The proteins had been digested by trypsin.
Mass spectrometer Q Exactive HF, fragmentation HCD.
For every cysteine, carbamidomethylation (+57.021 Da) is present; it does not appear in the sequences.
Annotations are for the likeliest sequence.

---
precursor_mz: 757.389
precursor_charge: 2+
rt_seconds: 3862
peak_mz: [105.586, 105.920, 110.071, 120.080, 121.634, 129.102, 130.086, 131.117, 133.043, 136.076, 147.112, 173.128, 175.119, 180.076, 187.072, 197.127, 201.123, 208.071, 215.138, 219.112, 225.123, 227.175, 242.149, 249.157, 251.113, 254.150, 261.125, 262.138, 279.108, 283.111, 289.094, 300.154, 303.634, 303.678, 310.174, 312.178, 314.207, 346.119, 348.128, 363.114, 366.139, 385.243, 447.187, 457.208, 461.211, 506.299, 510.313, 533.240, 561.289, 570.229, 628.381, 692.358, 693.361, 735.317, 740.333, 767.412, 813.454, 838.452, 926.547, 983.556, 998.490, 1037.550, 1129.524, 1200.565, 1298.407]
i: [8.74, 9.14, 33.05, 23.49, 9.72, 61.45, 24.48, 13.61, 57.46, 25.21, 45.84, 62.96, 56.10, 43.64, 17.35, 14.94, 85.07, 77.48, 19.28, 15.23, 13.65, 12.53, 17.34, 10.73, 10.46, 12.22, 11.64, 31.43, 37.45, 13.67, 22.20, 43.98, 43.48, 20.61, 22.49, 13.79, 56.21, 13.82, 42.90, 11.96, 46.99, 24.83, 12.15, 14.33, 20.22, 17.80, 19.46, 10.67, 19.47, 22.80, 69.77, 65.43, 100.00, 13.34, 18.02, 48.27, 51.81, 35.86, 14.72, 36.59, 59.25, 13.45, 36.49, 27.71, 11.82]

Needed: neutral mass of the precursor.
M = (m/z − 1.00728) × 2 = 1512.763 Da.

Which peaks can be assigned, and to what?
175.12 -> y1, 312.18 -> y2, 510.31 -> y4, 767.41 -> y7, 838.45 -> y8, 998.49 -> y9, 1129.52 -> y10, 1200.57 -> y11, 201.12 -> b2, 314.21 -> b3, 385.24 -> b4, 693.36 -> y6-NH3, 173.13 -> a2, 289.09 -> int CAG, 300.15 -> int AEV, 363.11 -> int AMC, 110.07 -> imm(H), 133.04 -> imm(C(cam))

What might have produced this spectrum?
SLLAMCAGAEVVHR (prob. 0.90)